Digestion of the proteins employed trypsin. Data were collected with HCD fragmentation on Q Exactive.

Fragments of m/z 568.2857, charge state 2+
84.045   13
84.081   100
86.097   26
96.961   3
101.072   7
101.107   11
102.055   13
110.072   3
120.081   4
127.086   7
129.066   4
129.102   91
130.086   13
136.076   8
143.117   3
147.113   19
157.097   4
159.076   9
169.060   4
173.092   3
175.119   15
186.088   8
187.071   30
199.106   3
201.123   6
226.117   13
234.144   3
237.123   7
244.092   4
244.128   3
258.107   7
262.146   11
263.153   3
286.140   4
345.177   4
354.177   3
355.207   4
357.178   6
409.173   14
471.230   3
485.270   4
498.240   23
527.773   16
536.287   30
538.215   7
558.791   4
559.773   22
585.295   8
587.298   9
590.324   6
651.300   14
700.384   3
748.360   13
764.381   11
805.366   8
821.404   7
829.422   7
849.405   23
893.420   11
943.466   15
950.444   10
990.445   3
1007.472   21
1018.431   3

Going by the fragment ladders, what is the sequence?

The precursor's neutral mass is 1134.557 Da, given m/z 568.2857 and charge 2+.

Starting from water plus a proton (19.018), the y series reads from the C-terminus:
y1 147.113: +128.095 = K
y3 409.173: +262.060 = tentatively D + M(+15.99), order unknown
y4 538.215: +129.042 = E
y5 651.300: +113.085 = L/I
y6 764.381: +113.081 = L/I
y7 893.420: +129.039 = E
y8 1007.472: +114.052 = N
From the end of the y ladder to the whole peptide (MH+): 128.09 = K

Result: KNELLE<gap 262.060>K, incomplete where a mass is shown. Mass does not tell L from I, so L stands for either.

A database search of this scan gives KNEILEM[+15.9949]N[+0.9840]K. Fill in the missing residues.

M[+15.9949]N[+0.9840] accounts for the 262.060 gap (calc. 262.062).
Its calculated mass is 1134.559 Da, and the precursor gives 1134.557.

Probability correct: 0.99
Ion assignments: 84.045 immonium E-H2O; 84.081 immonium K-NH3; 86.097 immonium L/I; 101.107 a1; 102.055 immonium E; 129.102 y1-H2O; 130.086 y1-NH3; 147.113 y1; 226.117 b2-NH3; 244.128 y2-H2O; 345.177 y3-CH4SO; 354.177 b3-H2O; 357.178 int. NEI; 409.173 y3; 485.270 b4; 536.287 p-CH4SO++; 538.215 y4; 559.773 p-NH3++; 587.298 y5-CH4SO; 651.300 y5; 700.384 y6-CH4SO; 764.381 y6; 829.422 y7-CH4SO; 893.420 y7; 943.466 y8-CH4SO; 990.445 y8-NH3; 1007.472 y8